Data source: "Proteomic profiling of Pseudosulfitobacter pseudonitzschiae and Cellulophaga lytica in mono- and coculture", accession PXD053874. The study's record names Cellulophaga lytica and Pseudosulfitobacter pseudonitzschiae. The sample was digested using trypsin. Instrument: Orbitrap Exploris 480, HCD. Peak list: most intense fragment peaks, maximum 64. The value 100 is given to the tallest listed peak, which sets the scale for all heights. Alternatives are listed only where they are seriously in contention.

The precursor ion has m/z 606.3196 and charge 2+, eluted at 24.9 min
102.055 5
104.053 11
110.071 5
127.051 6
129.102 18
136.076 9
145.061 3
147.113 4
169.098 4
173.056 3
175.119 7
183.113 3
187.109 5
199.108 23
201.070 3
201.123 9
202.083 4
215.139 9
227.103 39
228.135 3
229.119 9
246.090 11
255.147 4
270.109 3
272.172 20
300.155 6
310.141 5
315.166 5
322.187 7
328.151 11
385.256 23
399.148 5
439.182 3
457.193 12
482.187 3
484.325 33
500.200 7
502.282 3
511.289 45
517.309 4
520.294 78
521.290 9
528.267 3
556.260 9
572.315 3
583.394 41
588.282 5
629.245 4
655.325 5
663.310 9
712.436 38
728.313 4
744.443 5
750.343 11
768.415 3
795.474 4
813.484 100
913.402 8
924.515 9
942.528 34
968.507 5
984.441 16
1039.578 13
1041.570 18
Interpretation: GDPETEVVLPR - 0.99
Calculated monoisotopic mass: 1210.6194 Da
Precursor error: +4.4 ppm
Backbone bonds with an ion: 9 of 10
From protein: Phosphoribosylamine--glycine ligase (purD, F0RHE9)
Protein positions: 295-305
Peptide ends: one end was not made by the enzyme
Stretches of unproven order: G1-D2
Fragment annotation: 813.484 is y(7)+, 520.294 is y(9)++, 511.289 is y(9)-H2O++, 583.394 is y(5)+, 227.103 is int PE, 712.436 is y(6)+, 942.528 is y(8)+, 484.325 is y(4)+, 199.108 is int PE-CO, 385.256 is y(3)+, 272.172 is y(2)+, 1039.578 is y(9)+, 457.193 is int PETE, 328.151 is int PET, 924.515 is y(8)-H2O+, 229.119 is int EV, 201.123 is int EV-CO, 556.260 is int PETEV, 175.119 is y(1)+, 500.200 is b(5)+, 102.055 is immonium E, 310.141 is int PET-H2O, 399.148 is b(4)+, 255.147 is y(2)-NH3+, 629.245 is b(6)+, 795.474 is y(7)-H2O+, 728.313 is b(7)+, 173.056 is b(2)+, 145.061 is a(2)+, 270.109 is b(3)+, 482.187 is b(5)-H2O+